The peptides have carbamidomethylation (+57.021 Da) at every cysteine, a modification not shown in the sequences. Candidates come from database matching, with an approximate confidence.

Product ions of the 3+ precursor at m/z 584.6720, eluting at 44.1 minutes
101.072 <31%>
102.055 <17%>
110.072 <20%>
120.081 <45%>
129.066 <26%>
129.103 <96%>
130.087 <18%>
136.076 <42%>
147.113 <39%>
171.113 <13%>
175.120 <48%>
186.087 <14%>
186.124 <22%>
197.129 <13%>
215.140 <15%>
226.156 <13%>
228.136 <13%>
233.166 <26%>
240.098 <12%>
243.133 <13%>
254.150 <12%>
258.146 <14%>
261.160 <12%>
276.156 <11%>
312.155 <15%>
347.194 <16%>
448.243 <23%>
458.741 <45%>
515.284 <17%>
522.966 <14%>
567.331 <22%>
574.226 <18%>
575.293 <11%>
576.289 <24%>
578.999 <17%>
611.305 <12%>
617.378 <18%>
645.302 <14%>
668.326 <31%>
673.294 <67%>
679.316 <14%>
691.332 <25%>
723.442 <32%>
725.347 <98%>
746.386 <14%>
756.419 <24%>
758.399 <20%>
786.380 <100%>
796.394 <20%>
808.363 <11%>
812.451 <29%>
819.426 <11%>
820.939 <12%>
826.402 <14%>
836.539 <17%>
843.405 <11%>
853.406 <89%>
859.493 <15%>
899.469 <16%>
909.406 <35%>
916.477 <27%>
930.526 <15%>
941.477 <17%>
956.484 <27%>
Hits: {"KGPVLIDIPKDVSNEK": "confident, 99%"}
Mass error: +6.4 ppm | Cleavages seen: 8 of 15 | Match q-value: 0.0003 | Measured neutral mass: 1750.994 Da | Order taken from the database: P3-D7, D11-N14
Fragment annotation: 102.055 (imm E), 129.103 (y1-H2O), 130.087 (y1-NH3), 147.113 (y1), 186.124 (b2), 254.150 (GPV internal), 258.146 (y2-H2O), 276.156 (y2), 458.741 (y8(2+)), 515.284 (y9(2+)), 522.966 (y14(3+)), 578.999 (parent-NH3(3+)), 691.332 (y6), 723.442 (b7), 812.451 (y15(2+)), 819.426 (y7), 916.477 (y8)

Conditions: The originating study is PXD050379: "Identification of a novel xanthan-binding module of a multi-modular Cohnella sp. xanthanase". Taxonomy: Cohnella sp. Proteins were proteolysed with trypsin. Acquisition details: instrument Q Exactive HF, fragmentation HCD.